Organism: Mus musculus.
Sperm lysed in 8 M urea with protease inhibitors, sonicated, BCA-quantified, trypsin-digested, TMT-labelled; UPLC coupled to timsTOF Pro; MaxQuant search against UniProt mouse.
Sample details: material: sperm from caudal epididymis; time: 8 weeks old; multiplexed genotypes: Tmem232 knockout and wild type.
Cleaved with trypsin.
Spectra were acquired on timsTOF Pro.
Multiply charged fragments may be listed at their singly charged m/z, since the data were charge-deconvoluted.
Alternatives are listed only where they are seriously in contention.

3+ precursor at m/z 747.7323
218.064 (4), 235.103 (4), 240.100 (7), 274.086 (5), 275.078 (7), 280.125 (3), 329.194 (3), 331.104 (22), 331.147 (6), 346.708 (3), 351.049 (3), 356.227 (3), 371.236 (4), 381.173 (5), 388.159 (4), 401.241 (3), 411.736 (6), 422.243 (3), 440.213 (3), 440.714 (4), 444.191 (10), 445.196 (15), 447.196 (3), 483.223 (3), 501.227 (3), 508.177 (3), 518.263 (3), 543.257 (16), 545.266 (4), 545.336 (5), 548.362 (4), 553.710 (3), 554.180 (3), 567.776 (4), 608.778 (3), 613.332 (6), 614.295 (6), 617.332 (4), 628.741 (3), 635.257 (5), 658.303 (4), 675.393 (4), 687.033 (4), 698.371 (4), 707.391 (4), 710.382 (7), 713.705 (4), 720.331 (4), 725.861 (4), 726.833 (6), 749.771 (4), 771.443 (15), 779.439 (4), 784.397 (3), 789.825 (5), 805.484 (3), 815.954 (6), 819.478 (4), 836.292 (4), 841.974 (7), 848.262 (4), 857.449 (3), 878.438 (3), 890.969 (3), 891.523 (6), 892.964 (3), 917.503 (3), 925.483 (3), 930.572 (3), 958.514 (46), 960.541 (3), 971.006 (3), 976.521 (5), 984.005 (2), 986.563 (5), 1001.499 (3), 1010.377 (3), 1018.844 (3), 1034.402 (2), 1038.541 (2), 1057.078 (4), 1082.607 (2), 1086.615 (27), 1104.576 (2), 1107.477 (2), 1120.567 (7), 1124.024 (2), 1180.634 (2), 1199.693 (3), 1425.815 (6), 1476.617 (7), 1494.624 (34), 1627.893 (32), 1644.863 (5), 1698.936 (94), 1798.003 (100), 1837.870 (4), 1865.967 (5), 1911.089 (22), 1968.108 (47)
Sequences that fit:
1. (ac)-AC(cam)GLVASNLNLKPGEC(cam)LKVR | 90%
PTMs: acetylation on the N-terminus, carbamidomethylation on C2 and carbamidomethylation on C16
Monoisotopic mass: 2240.1769 Da
Share of listed intensity explained: 54%
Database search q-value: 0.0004
Protein: Galectin-1 (Lgals1, P16045)
Protein positions: 2-21
Precursor neutral mass: 2240.175 Da
Order not shown by the fragments: A1-C2, S7-N10, P13-E15, C16-R20
Matched peaks: 1798.003 = y16, 1698.936 = y15, 1968.108 = y18, 958.514 = y8, 1627.893 = y14, 1086.615 = y9, 331.104 = b3, 1911.089 = y17, 543.257 = b5, 444.191 = b4, 710.382 = b14-H2O 2+, 614.295 = b6, 274.086 = b2, 675.393 = y5, 1199.693 = y10, 356.227 = NLK internal